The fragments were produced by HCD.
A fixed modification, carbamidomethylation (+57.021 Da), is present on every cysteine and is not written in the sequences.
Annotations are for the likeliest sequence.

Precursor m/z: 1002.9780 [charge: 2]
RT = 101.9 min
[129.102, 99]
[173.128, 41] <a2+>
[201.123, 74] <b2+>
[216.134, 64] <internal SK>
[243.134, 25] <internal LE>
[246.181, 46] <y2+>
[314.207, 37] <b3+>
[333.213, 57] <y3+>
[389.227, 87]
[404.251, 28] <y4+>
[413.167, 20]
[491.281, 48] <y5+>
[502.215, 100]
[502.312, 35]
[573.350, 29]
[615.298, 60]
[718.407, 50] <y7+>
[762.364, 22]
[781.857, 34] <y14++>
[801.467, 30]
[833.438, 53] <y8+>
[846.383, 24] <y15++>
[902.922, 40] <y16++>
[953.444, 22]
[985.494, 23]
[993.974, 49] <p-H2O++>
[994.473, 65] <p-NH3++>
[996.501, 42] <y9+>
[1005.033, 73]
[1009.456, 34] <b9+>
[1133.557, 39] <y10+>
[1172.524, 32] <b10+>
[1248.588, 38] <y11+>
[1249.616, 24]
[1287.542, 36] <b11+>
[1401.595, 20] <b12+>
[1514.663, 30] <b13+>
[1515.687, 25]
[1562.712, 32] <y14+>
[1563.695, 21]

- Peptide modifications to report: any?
  Yes. Modification list: deamidation on N11.

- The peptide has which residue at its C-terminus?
  Valine (V).

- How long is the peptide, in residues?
  Residue count: 18.

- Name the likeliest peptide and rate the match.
  1) SLLEGQEDHYN(+0.98)NLSASKV, probability 0.98

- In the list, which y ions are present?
  y2, y3, y4, y5, y7, y8, y9, y10, y11, y14, y15 and y16.

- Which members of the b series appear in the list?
  b2, b3, b9, b10, b11, b12 and b13.

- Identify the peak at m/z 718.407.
  What appears at m/z 718.407 is y7+, namely the last 7 residues (NLSASKV), charge 1+.

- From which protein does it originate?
  Keratin, type I cytoskeletal 19 (KRT19, P08727), residues 382 to 399.